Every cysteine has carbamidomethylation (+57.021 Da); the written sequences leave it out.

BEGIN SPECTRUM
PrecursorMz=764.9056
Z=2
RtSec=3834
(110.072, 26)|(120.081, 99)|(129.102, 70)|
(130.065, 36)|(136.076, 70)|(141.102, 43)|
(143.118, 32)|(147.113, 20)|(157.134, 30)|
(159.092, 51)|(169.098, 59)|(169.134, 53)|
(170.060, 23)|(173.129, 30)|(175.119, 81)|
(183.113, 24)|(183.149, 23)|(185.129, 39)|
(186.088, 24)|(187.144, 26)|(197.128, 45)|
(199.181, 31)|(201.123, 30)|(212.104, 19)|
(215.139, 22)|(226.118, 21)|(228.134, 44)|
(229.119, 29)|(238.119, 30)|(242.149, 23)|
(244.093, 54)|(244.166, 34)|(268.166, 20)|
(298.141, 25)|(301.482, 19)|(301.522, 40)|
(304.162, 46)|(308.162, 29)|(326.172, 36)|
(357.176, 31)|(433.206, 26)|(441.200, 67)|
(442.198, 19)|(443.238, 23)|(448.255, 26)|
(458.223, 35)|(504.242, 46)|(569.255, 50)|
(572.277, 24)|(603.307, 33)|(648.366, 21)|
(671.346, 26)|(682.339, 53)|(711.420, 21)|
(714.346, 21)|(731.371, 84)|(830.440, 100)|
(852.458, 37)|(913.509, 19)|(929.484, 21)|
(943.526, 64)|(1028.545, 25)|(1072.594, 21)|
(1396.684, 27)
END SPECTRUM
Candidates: {"QTLDQLVQVAEER": "99%"}
Mods: none
Elemental formula: C64H109N19O24
Precursor error: +4.8 ppm
Bonds covered: 9 of 12
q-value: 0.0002
Peaks accounted for:
175.119  y(1)
212.104  b(2)-H2O
304.162  y(2)
326.172  b(3)-NH3
357.176  y(6)-H2O++
433.206  y(3)
441.200  b(4)-NH3
458.223  b(4)
504.242  y(4)
569.255  b(5)-NH3
603.307  y(5)
682.339  b(6)-NH3
714.346  y(6)-NH3
731.371  y(6)
830.440  y(7)
943.526  y(8)

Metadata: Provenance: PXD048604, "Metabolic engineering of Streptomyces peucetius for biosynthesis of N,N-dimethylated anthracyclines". The biological material was derived from Streptomyces peucetius subsp. caesius. Digestion: trypsin. Instrument: Q Exactive HF; fragmentation: HCD.